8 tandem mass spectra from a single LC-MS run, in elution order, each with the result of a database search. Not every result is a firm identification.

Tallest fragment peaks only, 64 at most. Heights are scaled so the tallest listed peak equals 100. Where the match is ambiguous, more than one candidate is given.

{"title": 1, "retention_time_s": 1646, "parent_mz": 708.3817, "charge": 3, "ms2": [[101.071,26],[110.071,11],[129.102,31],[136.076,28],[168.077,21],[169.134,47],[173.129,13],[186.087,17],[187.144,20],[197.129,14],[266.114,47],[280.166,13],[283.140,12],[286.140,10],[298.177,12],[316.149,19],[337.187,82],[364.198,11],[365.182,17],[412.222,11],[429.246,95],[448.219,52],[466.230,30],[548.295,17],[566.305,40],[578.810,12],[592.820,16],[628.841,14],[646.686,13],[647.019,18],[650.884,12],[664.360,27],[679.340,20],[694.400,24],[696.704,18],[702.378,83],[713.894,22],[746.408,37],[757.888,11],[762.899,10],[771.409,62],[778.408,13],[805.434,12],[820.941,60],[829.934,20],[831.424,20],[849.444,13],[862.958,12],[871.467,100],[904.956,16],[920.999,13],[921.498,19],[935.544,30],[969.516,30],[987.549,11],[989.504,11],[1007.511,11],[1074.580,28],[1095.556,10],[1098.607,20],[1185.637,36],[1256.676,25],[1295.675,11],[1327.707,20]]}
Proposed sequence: QGPVTVDVAASYLQKHPNAK 99%
Share of listed intensity explained: 73%
Cleavages seen: 14 of 19
Fragment ions:
- 101.071: a1
- 110.071: imm(H)
- 129.102: y1-H2O
- 136.076: imm(Y)
- 168.077: b2-H2O
- 169.134: internal-PV-CO
- 186.087: b2
- 197.129: internal-PV
- 266.114: b3-NH3
- 280.166: internal-PVT-H2O
- 283.140: b3
- 286.140: internal-DVA
- 298.177: internal-PVT
- 316.149: internal-TVD
- 364.198: b4-H2O
- 365.182: b4-NH3
- 412.222: y4-NH3
- 429.246: y4
- 466.230: b5-NH3
- 566.305: y5
- 628.841: y11^2+
- 646.686: y18^3+
- 647.019: y18^3+ M+1
- 664.360: y12^2+
- 679.340: b7-H2O
- 694.400: y6
- 702.378: precursor-H2O^3+
- 713.894: y13^2+
- 762.899: y14-NH3^2+
- 771.409: y14^2+
- 778.408: b8-H2O
- 805.434: y7-NH3
- 820.941: y15^2+
- 849.444: b9-H2O
- 862.958: y16-NH3^2+
- 871.467: y16^2+
- 920.999: y17^2+
- 921.498: y17^2+ M+1
- 935.544: y8
- 1007.511: b11-H2O
- 1098.607: y9
- 1185.637: y10
- 1256.676: y11
- 1327.707: y12

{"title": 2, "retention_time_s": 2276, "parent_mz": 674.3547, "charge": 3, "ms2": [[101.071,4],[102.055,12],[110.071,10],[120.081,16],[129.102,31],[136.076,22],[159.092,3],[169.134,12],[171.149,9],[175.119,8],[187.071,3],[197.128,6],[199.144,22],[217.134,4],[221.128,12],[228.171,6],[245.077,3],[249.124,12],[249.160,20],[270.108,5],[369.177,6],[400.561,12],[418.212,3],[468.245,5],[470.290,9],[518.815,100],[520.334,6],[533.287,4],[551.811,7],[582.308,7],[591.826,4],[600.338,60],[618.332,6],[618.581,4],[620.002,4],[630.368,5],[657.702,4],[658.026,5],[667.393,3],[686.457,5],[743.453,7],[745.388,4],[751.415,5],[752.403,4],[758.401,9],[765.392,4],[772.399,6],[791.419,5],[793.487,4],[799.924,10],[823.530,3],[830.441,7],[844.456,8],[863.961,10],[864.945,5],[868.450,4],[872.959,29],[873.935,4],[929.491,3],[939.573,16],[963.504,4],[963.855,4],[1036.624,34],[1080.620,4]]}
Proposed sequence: YIGGEGHNLQEHSIVLVR 90%
Share of listed intensity explained: 22%
Cleavages seen: 7 of 17
Fragment ions:
- 101.071: imm(Q)
- 102.055: imm(E)
- 110.071: imm(H)
- 136.076: imm(Y)
- 175.119: y1
- 249.160: a2
- 582.308: y16^3+
- 620.002: y17^3+
- 686.457: y6
- 751.415: y13^2+
- 844.456: y15^2+
- 863.961: y16-H2O^2+
- 872.959: y16^2+
- 929.491: y17^2+
- 1080.620: y9

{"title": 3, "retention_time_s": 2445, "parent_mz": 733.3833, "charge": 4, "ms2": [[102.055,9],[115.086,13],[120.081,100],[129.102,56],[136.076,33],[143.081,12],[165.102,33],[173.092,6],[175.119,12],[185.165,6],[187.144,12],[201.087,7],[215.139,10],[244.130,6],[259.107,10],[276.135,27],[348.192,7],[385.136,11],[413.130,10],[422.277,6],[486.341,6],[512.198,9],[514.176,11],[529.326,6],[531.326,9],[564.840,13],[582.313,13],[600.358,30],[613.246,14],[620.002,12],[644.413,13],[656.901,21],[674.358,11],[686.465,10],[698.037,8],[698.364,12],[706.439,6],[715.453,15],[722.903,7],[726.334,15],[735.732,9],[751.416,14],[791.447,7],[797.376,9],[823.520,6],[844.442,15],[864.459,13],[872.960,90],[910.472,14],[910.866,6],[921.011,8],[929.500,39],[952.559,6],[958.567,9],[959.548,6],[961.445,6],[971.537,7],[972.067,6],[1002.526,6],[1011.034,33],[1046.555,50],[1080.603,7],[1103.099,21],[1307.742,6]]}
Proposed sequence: LTN[Ammonia-loss]GEEVIAYIGGEGHNLQEHSIVLVR 70% / something unlisted 30%
Fragment ions:
- 102.055: imm(E)
- 136.076: imm(Y)
- 175.119: y1
- 187.144: a2
- 215.139: b2
- 348.192: internal-IAY
- 385.136: internal-TN[Ammonia-loss]GE
- 413.130: internal-N[Ammonia-loss]GEE
- 486.341: y4
- 582.313: y16^3+
- 620.002: y17^3+
- 674.358: y18^3+
- 686.465: y6
- 698.037: y19^3+
- 722.903: y12^2+
- 726.334: b7
- 735.732: y20^3+
- 751.416: y13^2+
- 823.520: y7
- 844.442: y15^2+
- 872.960: y16^2+
- 929.500: y17^2+
- 952.559: y8
- 1002.526: y18-NH3^2+
- 1011.034: y18^2+
- 1046.555: y19^2+
- 1080.603: y9
- 1103.099: y20^2+
- 1307.742: y11

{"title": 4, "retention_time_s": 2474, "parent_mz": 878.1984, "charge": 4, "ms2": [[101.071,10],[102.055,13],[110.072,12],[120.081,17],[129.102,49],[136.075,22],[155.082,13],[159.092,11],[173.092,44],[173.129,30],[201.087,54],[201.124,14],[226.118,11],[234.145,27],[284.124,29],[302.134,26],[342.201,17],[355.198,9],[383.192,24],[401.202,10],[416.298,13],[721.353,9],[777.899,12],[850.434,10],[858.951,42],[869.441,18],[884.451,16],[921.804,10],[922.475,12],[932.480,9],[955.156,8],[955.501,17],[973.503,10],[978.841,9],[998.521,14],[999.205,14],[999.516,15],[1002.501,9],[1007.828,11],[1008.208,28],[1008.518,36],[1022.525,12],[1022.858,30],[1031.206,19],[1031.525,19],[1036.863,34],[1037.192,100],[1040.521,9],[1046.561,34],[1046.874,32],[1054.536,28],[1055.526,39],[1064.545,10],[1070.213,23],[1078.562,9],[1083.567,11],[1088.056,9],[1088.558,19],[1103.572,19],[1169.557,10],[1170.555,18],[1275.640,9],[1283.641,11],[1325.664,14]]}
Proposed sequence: AETVSSATLTNMKTEEVPQTVNVITRDLMDSK at M+1 75% / AETVSSATLTN[Deamidated]MKTEEVPQTVNVITRDLMDSK 10%
Deamidation and a 13C precursor both add about 1 Da.
Fragment ions (first sequence):
- 101.071: imm(Q)
- 102.055: imm(E)
- 129.102: y1-H2O
- 173.092: a2
- 201.087: b2
- 234.145: y2
- 284.124: b3-H2O
- 302.134: b3
- 383.192: b4-H2O
- 401.202: b4
- 850.434: y15-NH3^2+
- 858.951: y15^2+
- 955.156: y25^3+
- 978.841: y26^3+
- 1007.828: y27^3+
- 1036.863: y28^3+
- 1037.192: y28^3+ M+1
- 1078.562: y9
- 1088.056: y19^2+
- 1088.558: y19^2+ M+1
- 1103.572: y30^3+

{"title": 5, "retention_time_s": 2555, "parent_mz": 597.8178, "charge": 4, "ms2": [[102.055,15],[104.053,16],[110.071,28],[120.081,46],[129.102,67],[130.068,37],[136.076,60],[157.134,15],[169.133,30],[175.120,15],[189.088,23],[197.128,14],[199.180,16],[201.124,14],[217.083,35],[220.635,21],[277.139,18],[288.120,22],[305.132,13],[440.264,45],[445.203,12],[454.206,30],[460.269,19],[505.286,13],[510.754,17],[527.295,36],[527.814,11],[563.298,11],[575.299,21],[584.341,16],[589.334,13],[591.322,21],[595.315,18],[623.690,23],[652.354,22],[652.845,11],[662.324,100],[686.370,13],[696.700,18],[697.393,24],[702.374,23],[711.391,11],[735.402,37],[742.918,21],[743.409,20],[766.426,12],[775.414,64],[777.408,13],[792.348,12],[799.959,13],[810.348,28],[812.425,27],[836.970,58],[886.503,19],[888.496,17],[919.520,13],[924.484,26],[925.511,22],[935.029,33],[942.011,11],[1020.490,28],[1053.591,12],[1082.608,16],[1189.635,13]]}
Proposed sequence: [Delta:H(2)C(2)]-MFEDNKLLGNFKLDGISPAPR 80% / something unlisted 20%
Fragment ions:
- 102.055: imm(E)
- 104.053: imm(M)
- 120.081: imm(F)
- 130.068: a1
- 175.120: y1
- 220.635: y4^2+
- 277.139: a2
- 305.132: b2
- 440.264: y4
- 527.295: y5
- 652.354: y18^3+
- 686.370: y13^2+
- 697.393: y7
- 742.918: y14^2+
- 812.425: y8
- 925.511: y9
- 1053.591: y10

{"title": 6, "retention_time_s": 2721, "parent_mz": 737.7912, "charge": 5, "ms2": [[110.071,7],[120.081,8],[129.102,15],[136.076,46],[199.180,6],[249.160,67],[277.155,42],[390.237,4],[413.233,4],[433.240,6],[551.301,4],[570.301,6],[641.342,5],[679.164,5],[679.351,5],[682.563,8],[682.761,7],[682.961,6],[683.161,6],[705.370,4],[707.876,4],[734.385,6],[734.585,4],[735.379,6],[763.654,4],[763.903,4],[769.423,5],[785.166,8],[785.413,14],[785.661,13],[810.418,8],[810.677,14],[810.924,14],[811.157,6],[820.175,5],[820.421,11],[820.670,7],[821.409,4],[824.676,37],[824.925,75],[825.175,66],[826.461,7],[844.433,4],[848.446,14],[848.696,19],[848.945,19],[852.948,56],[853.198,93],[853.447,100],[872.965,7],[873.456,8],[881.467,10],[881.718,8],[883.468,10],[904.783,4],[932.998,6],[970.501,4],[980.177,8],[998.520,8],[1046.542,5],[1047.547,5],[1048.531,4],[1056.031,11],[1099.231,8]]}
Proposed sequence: YLLGTSIARPC[Propionamide]ISKDMVDLAIREGADAIAHGATGK 30% / something unlisted 70%
Fragment ions:
- 110.071: imm(H)
- 129.102: y1-H2O
- 136.076: imm(Y)
- 249.160: a2
- 277.155: b2
- 390.237: b3
- 413.233: y9^2+
- 433.240: y5
- 570.301: y6
- 641.342: y7
- 682.563: y33^5+
- 682.761: y33^5+ M+1
- 682.961: y33^5+ M+2
- 683.161: y33^5+ M+3
- 734.385: precursor-NH3^5+
- 734.585: precursor-NH3^5+ M+1
- 883.468: y18^2+
- 932.998: y19^2+
- 998.520: y20^2+
- 1046.542: y30^3+
- 1056.031: y21^2+
- 1099.231: y32^3+

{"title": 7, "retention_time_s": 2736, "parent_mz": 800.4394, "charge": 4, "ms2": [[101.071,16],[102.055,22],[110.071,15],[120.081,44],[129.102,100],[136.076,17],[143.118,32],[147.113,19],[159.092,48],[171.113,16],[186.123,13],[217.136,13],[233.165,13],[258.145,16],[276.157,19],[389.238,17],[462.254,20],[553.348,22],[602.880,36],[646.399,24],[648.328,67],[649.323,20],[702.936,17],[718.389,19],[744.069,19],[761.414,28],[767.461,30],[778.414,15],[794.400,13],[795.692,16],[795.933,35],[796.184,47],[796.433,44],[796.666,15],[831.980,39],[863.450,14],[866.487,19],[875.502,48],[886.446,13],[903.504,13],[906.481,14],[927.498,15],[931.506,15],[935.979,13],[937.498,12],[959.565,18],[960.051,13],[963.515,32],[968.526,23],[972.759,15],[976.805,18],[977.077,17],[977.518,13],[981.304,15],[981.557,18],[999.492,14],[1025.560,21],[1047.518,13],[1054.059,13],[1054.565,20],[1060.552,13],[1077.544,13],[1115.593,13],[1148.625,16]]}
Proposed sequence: RLRPIVEQIVSIEESWNGKGQEFLLEK at M+1 70% / RLRPIVEQIVSIEESWN[Deamidated]GKGQEFLLEK 25%
Deamidation and a 13C precursor both add about 1 Da.
Fragment ions (first sequence):
- 101.071: imm(Q)
- 102.055: imm(E)
- 120.081: imm(F)
- 129.102: y1-H2O
- 147.113: y1
- 159.092: imm(W)
- 186.123: internal-GK
- 258.145: y2-H2O
- 276.157: y2
- 389.238: y3
- 553.348: b9^2+
- 602.880: b10^2+
- 646.399: b11^2+
- 702.936: b12^2+
- 761.414: y6-NH3
- 767.461: b13^2+
- 795.692: precursor-H2O^4+
- 795.933: precursor-NH3^4+
- 796.184: precursor-NH3^4+ M+1
- 796.433: precursor-NH3^4+ M+2
- 831.980: b14^2+
- 866.487: b15-H2O^2+
- 875.502: b15^2+
- 906.481: y7
- 963.515: y8
- 968.526: b16^2+
- 1025.560: b17^2+
- 1054.059: b18^2+
- 1054.565: b18^2+ M+1
- 1148.625: y10

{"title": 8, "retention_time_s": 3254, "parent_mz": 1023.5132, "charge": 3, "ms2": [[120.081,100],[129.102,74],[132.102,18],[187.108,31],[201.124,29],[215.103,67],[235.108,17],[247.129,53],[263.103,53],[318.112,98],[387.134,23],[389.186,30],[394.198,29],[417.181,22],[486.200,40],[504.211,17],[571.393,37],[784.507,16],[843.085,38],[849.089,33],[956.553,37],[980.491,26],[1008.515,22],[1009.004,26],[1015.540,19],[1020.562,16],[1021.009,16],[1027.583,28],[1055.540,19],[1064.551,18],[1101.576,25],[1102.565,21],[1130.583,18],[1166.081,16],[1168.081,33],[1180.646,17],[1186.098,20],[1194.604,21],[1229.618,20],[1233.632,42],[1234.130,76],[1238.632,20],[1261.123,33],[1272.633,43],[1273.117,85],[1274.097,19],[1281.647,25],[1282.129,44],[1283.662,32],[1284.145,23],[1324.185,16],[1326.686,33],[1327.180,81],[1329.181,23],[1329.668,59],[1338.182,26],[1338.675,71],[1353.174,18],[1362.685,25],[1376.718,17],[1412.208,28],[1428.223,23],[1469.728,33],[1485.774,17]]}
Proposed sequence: VDCVSVGDLLGHAVQ[Deamidated]RIHDGESVSSLFDI 50% / VDCVSVGDLLGHAVQRIHDGESVSSLFDI at M+1 20% / VDCVSVGDLLGHAVQR[Deamidated]IHDGESVSSLFDI 5% / something unlisted 25%
Fragment ions (first sequence):
- 120.081: imm(F)
- 132.102: y1
- 187.108: a2
- 215.103: b2
- 247.129: y2
- 318.112: b3
- 389.186: a4
- 394.198: y3
- 417.181: b4
- 486.200: b5-H2O
- 504.211: b5
- 1008.515: b19^2+
- 1194.604: b23^2+
- 1233.632: y23^2+
- 1234.130: y23^2+ M+1
- 1272.633: b25-H2O^2+
- 1273.117: b25-NH3^2+
- 1326.686: y25^2+
- 1327.180: y25^2+ M+1
- 1329.668: b26-NH3^2+
- 1338.182: b26^2+
- 1338.675: b26^2+ M+1

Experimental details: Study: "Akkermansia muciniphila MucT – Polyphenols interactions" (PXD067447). The material is from Akkermansia muciniphila ATCC BAA-835. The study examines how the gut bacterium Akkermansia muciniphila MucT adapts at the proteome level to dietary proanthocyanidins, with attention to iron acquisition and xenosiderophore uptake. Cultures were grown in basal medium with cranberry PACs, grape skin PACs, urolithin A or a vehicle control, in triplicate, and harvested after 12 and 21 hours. Experimental condition: strain: MucT (ATCC BAA-835); material: cells; medium: basal medium; treatment: vehicle control; time: 12 h. The proteins underwent trypsin digestion. Setup: Orbitrap Exploris 480, HCD.